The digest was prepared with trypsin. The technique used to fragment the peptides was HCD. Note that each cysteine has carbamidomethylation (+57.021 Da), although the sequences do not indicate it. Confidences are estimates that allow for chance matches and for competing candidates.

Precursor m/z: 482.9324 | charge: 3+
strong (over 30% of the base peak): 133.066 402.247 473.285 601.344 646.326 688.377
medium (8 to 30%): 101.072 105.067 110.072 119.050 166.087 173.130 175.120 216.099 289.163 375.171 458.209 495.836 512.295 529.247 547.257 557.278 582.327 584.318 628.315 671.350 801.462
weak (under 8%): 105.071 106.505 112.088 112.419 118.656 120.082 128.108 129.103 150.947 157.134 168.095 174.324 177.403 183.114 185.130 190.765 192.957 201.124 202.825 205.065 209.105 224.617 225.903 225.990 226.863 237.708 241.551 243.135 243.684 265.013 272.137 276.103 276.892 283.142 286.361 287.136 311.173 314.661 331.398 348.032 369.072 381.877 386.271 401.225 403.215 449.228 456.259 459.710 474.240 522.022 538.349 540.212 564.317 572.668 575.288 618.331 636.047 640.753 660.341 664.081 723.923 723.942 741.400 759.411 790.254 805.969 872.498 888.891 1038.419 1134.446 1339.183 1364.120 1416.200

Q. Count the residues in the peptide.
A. Number of residues: 14.

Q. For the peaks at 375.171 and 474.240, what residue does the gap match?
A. With a residue mass of 99.068, valine (V) matches the gap of 99.069.

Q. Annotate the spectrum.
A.
175.12 y(1)
289.16 y(2)
402.25 y(3)
473.29 y(4)
601.34 y(5)
688.38 y(6)
801.46 y(7)
872.50 y(8)
375.17 b(4)
474.24 b(5)
575.29 b(6)
646.33 b(7)
759.41 b(8)
272.14 y(2)-NH3
456.26 y(4)-NH3
584.32 y(5)-NH3
671.35 y(6)-NH3
183.11 b(2)-CH4SO
311.17 b(4)-CH4SO
557.28 b(6)-H2O
582.33 b(7)-CH4SO
628.32 b(7)-H2O
741.40 b(8)-H2O
618.33 a(7)
157.13 int. AL-CO
173.13 int. VT-CO
185.13 int. AL
201.12 int. VT
205.07 int. M[Oxidation]G
216.10 int. SQ
276.10 int. M[Oxidation]GA
287.14 int. SQA
101.07 Q immonium
112.09 R-NH3 immonium

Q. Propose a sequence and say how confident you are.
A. VM[Oxidation]GAVTALSQALNR
Reliability: 99%
Other candidates: n/a

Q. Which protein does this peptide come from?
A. NF-kappa-B inhibitor-like protein 1 (NFKBIL1, Q9UBC1), residues 362 to 375.

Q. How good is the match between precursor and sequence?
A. The calculated m/z comes out at 482.9293, for an error of +6.4 ppm.

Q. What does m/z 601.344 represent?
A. At m/z 601.344 the ion is y(5), which denotes the last 5 residues (QALNR), charge 1+.